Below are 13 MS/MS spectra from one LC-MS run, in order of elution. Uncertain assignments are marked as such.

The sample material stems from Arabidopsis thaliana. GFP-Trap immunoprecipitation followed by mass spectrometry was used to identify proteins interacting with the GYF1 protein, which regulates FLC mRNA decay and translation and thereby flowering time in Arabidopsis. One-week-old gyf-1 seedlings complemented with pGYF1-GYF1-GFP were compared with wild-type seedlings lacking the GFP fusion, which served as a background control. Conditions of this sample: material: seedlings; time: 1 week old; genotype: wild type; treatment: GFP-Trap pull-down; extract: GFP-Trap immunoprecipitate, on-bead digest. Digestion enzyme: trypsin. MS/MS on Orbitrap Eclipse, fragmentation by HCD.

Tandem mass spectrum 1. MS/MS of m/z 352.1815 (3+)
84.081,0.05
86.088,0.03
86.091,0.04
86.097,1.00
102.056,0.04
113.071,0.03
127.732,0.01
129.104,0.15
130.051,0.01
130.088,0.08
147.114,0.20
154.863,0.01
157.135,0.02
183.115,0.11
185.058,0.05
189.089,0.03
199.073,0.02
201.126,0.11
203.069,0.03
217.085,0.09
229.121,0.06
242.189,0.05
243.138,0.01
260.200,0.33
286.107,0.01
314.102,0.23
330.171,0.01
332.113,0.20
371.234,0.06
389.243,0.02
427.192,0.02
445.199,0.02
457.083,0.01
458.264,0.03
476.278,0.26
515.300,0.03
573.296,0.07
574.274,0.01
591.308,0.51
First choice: unknown
Neutral mass: 1053.523 Da

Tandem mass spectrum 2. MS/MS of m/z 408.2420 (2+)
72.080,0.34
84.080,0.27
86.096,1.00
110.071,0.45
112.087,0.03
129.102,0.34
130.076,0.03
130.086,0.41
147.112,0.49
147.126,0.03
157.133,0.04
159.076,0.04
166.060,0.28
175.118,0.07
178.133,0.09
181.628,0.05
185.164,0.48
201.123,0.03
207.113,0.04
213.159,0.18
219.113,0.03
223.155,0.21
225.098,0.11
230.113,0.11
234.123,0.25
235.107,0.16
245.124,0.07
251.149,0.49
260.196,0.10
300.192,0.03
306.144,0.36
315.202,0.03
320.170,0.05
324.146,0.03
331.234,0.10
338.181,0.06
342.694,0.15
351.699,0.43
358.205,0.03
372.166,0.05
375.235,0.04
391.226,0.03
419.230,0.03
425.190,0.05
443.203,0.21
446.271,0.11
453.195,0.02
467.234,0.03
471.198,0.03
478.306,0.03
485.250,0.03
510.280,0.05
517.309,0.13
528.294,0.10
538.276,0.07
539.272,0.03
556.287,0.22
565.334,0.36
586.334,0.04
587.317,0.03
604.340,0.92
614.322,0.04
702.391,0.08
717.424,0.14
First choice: LHSFAIK
Posterior probability: 99%
Alternative assignments: n/a
Chemical formula: C39H62N10O9
Intensity explained: 65%
Bonds covered: 6 of 6
Neutral mass: 814.469 Da
Order not shown by the fragments: none
Peaks accounted for:
- imm K-NH3, 84.080
- imm L/I, 86.096
- imm H, 110.071
- y1-H2O, 129.102
- y1-NH3, 130.086
- y1, 147.112
- internal SF-CO, 207.113
- internal FA, 219.113
- a2, 223.155
- internal HS, 225.098
- b4-H2O 2+, 234.123
- internal SF, 235.107
- b2, 251.149
- y2, 260.196
- internal SFA, 306.144
- b3-H2O, 320.170
- y3, 331.234
- b3, 338.181
- y6-H2O 2+, 342.694
- y6 2+, 351.699
- internal HSF, 372.166
- internal SFAI, 419.230
- internal HSFA, 443.203
- b4-H2O, 467.234
- y4, 478.306
- b4, 485.250
- a5, 528.294
- b5-H2O, 538.276
- b5, 556.287
- y5, 565.334
- y6, 702.391

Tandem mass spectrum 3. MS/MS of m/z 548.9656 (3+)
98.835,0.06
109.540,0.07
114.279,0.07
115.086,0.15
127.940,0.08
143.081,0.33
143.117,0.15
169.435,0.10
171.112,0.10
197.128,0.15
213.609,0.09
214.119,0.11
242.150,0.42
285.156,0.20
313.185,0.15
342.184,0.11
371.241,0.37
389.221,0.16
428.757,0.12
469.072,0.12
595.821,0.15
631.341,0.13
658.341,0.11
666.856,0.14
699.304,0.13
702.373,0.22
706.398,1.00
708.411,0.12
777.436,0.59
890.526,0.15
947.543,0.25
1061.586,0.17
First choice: AAVAAAENGLAPTHPVR
Posterior probability: 99%
Alternative assignments: n/a
Chemical formula: C71H117N23O22
Intensity explained: 83%
Bonds covered: 11 of 16
Neutral mass: 1643.875 Da
Order not shown by the fragments: P12-H14, P15-R17
Peaks accounted for:
- a2, 115.086
- b2, 143.081
- internal AV-CO, 143.117
- internal AV, 171.112
- internal PV, 197.128
- internal AAA, 214.119
- b3, 242.150
- internal NGL, 285.156
- b4, 313.185
- y3, 371.241
- y7 2+, 389.221
- y11 2+, 595.821
- y12 2+, 631.341
- y13-NH3 2+, 658.341
- y13 2+, 666.856
- y14 2+, 702.373
- y6, 706.398
- y7, 777.436
- y8, 890.526
- y9, 947.543
- y10, 1061.586

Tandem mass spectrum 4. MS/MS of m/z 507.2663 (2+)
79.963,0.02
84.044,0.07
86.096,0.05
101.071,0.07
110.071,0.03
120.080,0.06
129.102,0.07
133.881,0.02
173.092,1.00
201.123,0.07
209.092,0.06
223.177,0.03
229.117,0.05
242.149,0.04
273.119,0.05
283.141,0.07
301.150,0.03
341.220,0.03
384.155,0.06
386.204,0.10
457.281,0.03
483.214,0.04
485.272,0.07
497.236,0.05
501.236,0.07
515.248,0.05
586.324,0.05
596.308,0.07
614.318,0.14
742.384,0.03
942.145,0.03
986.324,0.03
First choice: no peptide assigned
Neutral mass: 1012.518 Da

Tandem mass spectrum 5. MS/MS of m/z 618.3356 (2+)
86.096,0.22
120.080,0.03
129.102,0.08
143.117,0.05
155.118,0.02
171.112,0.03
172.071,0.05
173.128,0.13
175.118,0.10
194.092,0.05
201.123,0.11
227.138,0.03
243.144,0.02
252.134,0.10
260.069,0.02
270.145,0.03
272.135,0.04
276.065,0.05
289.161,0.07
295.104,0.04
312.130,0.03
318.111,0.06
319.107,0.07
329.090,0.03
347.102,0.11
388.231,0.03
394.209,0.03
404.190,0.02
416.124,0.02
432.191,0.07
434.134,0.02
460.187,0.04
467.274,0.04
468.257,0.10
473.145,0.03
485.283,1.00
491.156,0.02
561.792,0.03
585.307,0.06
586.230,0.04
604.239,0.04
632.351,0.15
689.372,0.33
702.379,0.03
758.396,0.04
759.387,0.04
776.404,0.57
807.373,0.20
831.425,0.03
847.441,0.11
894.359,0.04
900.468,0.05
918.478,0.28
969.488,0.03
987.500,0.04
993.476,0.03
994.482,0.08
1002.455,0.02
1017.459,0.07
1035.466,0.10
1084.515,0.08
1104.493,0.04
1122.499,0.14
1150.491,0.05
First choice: unidentified
Neutral mass: 1234.657 Da

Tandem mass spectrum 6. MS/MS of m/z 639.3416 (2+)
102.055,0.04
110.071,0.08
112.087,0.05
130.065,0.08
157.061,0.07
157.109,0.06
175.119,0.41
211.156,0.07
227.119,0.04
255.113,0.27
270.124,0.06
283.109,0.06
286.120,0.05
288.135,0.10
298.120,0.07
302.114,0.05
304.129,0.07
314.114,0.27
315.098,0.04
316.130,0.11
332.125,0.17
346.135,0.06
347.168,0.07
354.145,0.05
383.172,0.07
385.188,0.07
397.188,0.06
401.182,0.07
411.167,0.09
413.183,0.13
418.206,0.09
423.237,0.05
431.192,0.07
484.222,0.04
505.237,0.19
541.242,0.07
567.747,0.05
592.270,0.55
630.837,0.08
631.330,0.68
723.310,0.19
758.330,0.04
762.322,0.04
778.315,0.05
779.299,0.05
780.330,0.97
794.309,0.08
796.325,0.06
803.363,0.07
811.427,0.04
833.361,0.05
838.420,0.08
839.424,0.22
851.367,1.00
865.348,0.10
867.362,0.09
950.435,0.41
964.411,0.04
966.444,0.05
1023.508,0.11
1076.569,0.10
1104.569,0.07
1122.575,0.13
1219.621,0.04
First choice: RVGFFSSGPPAR
Posterior probability: 60%
Alternative assignments: n/a
Neutral mass: 1276.669 Da
Peaks accounted for:
- imm R-NH3, 112.087
- y1-H2O, 157.109
- y1, 175.119
- y4-NH3, 423.237
- p-NH3 2+, 630.837
- b8, 838.420
- y11-NH3, 1104.569

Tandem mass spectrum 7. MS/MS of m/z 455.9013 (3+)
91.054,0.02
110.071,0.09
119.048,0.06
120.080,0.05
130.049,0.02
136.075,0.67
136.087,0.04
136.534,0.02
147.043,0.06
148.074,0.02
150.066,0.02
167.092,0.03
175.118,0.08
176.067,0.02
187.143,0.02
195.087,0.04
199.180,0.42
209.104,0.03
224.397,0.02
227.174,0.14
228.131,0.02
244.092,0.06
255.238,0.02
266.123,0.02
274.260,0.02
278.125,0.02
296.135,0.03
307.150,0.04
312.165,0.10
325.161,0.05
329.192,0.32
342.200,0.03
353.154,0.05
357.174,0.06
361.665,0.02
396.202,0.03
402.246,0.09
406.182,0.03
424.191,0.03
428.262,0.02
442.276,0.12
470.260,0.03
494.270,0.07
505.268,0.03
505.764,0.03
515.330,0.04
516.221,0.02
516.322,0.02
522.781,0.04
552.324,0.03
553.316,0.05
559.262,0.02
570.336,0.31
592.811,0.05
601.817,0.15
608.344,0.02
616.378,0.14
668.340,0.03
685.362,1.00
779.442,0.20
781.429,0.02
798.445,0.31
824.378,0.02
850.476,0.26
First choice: YGTGHAYTINLR
Posterior probability: 99%
Alternative assignments: n/a
Chemical formula: C61H92N18O18
Intensity explained: 34%
Bonds covered: 9 of 11
Neutral mass: 1364.682 Da
Order not shown by the fragments: G2-T3, N10-L11
Peaks accounted for:
- imm H, 110.071
- imm Y, 136.075
- y1, 175.118
- internal GHA, 266.123
- internal TGH-H2O, 278.125
- internal TGH, 296.135
- internal GTGH, 353.154
- y3, 402.246
- y8 2+, 494.270
- y4, 515.330
- b5, 516.221
- y9 2+, 522.781
- y11-H2O 2+, 592.811
- y11 2+, 601.817
- y5, 616.378
- y6, 779.442
- y7, 850.476
Likely also present: ILDQIPGR/2 at m/z 456.27, with b2 227.174, y3 329.192, b3 342.200, y4 442.276, b4 470.260, y5 570.336, y6 685.362, y7 798.445

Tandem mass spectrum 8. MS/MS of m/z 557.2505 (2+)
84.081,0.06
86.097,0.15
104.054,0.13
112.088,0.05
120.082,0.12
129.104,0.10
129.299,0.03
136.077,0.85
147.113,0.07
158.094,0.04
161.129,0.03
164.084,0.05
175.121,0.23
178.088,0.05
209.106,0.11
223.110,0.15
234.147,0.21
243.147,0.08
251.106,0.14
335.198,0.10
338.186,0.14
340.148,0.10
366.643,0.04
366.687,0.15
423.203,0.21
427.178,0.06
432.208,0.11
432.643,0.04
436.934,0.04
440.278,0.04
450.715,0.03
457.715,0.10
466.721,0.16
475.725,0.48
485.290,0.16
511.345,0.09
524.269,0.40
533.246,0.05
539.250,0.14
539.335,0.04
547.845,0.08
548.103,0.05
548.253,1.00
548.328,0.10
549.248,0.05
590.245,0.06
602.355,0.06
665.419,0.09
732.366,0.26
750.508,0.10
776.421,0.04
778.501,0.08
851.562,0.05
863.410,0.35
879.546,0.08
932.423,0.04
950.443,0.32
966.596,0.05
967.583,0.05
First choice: unassigned
Neutral mass: 1112.486 Da

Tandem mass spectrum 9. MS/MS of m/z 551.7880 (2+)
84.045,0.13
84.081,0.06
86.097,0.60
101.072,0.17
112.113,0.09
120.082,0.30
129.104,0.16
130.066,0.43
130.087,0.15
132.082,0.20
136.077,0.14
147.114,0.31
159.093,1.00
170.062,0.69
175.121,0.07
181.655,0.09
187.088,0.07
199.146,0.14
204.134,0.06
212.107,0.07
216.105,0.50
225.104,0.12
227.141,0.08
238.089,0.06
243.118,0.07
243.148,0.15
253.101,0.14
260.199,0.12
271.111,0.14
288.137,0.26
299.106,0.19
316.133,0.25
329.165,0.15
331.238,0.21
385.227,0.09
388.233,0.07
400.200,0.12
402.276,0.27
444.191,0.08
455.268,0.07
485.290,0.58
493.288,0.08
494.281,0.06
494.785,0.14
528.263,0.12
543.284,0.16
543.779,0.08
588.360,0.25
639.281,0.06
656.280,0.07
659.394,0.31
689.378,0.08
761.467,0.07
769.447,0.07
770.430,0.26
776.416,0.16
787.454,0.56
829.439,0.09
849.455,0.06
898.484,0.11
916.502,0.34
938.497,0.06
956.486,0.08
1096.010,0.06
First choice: WEQAWAAIK
Posterior probability: 99%
Alternative assignments: n/a
Chemical formula: C53H75N13O13
Intensity explained: 50%
Bonds covered: 8 of 8
Neutral mass: 1101.561 Da
Order not shown by the fragments: none
Peaks accounted for:
- imm E-H2O, 84.045
- imm K-NH3, 84.081
- imm L/I, 86.097
- imm Q, 101.072
- y1-H2O, 129.104
- y1-NH3, 130.087
- y1, 147.114
- imm W, 159.093
- y2, 260.199
- a2, 288.137
- b2, 316.133
- internal AWA, 329.165
- y3, 331.238
- internal AWAA, 400.200
- y4, 402.276
- b3, 444.191
- p-NH3 2+, 543.284
- y5, 588.360
- y6, 659.394
- y7-NH3, 770.430
- y7, 787.454
- y8-H2O, 898.484
- y8, 916.502

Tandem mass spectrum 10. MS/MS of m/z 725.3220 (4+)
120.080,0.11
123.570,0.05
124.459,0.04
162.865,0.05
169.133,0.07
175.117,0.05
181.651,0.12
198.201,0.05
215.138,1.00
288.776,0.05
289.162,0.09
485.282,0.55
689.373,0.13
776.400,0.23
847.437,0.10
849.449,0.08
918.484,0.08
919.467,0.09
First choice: unknown
Neutral mass: 2897.259 Da

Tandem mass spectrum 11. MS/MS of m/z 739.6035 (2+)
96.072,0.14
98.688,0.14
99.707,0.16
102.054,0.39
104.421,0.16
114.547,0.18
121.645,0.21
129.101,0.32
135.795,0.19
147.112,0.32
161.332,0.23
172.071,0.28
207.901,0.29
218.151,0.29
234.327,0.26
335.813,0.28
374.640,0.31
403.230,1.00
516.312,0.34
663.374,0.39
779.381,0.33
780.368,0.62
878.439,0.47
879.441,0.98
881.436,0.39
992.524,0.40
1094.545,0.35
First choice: unknown
Neutral mass: 1477.192 Da

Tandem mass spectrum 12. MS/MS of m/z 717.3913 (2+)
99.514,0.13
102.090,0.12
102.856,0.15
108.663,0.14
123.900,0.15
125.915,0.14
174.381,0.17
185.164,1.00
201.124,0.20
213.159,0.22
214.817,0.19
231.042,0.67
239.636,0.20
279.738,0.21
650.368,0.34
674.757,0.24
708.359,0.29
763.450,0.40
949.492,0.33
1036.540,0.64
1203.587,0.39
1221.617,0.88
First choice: VIGQSADLFSLQR
Posterior probability: 90%
Alternative assignments: n/a
Chemical formula: C63H104N18O20
Intensity explained: 56%
Bonds covered: 5 of 12
Neutral mass: 1432.768 Da
Order not shown by the fragments: V1-I2, G3-Q4, A6-D7, F9-R13
Peaks accounted for:
- a2, 185.164
- internal SL, 201.124
- b2, 213.159
- y5, 650.368
- y6, 763.450
- y8, 949.492
- y9, 1036.540
- y11, 1221.617

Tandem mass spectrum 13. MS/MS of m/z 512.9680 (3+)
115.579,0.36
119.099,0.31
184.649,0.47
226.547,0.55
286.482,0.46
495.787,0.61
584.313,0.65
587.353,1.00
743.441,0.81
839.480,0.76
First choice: SLHVFPIGVLEGLR
Posterior probability: 60%
Alternative assignments: n/a
Neutral mass: 1535.882 Da
Peaks accounted for:
- b5, 584.313
- y5, 587.353
- y7, 743.441